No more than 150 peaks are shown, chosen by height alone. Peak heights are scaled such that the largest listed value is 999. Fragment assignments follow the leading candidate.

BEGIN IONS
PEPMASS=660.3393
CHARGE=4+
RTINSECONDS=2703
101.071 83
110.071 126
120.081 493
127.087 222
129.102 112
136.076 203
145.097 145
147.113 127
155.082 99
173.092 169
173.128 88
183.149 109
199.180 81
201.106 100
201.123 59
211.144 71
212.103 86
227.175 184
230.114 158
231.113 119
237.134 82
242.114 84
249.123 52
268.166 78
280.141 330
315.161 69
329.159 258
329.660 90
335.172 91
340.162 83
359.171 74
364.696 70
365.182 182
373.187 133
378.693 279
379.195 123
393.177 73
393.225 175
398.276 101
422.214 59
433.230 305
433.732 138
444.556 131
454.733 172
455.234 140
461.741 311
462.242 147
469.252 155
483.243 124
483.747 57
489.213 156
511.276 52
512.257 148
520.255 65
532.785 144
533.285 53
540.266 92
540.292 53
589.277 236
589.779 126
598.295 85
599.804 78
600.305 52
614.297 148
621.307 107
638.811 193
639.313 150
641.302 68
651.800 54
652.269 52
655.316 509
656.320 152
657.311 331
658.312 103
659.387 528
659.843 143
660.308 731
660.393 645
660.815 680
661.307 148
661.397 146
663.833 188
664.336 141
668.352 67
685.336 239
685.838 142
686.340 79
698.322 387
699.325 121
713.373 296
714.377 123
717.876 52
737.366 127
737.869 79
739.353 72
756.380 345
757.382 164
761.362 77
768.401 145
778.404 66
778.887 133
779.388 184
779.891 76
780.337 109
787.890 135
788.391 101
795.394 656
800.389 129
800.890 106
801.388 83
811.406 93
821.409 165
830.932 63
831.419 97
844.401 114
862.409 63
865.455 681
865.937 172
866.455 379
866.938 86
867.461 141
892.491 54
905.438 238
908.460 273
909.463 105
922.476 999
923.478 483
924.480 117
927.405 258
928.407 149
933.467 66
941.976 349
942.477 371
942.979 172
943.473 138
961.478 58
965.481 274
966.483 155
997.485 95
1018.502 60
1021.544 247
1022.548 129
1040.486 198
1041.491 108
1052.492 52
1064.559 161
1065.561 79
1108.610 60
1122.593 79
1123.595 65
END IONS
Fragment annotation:
- 147.113: y1
- 469.252: y5
- 598.295: y6
- 655.316: y7
- 768.401: y8
- 865.455: y9
- 433.230: y9++
- 922.476: y10
- 461.741: y10++
- 1021.544: y11
- 511.276: y11++
- 1122.593: y12
- 941.976: y19++
- 335.172: b2
- 520.255: b4
- 657.311: b5
- 329.159: b5++
- 756.380: b6
- 378.693: b6++
- 997.485: b9
- 621.307: b11++
- 685.336: b12++
- 129.102: y1-H2O
- 933.467: y19-NH3++
- 739.353: b6-NH3
- 800.389: b14-H2O++
- 127.087: PG-CO internal
- 155.082: PG internal
- 173.128: TV-CO internal
- 183.149: PL-CO internal
- 201.123: TV internal
- 211.144: PL internal
- 231.113: FT-H2O internal
- 237.134: HV internal
- 242.114: PGS internal
- 249.123: FT internal
- 268.166: GPL internal
- 373.187: PFQ internal
- 422.214: GQHV internal
- 614.297: PGSPFQ internal
- 101.071: Imm-Q
- 110.071: Imm-H
- 120.081: Imm-F
- 136.076: Imm-Y
- 329.660: b5++ 13C
- 379.195: b6++ 13C
- 433.732: y9++ 13C
- 462.242: y10++ 13C
- 656.320: y7 13C
- 658.312: b5 13C
- 685.838: b12++ 13C
- 686.340: b12++ 13C2
- 757.382: b6 13C
- 800.890: b14-H2O++ 13C
- 801.388: b14-H2O++ 13C2
- 866.455: y9 13C
- 867.461: y9 13C2
- 923.478: y10 13C
- 924.480: y10 13C2
- 942.477: y19++ 13C
- 942.979: y19++ 13C2
- 943.473: y19++ 13C3
- 1022.548: y11 13C
- 1123.595: y12 13C
Best match: [Carbamyl]-YKGQHVPGSPFQFTVGPLGEGGAHK - 99%
Formula: C120H176N34O34 | Calculated monoisotopic mass: 2637.3088 Da | Protein match: Filamin-A (FLNA, P21333) | Organism: Homo sapiens | Precursor neutral mass: 2637.328 Da | Order not shown by the fragments: Y1-K2, G3-Q4, P7-S9, P10-F11, G21-H24

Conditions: The sample was taken from Homo sapiens. Conditions of this sample: clinical group: histologically normal; time: adult; material: CD4+ T cells; extract: basic reversed-phase peptide fractionation; method: basic reversed-phase fractionation, LTQ Orbitrap Velos; fraction: 13. Proteins were proteolysed with trypsin. Ions fragmented via HCD.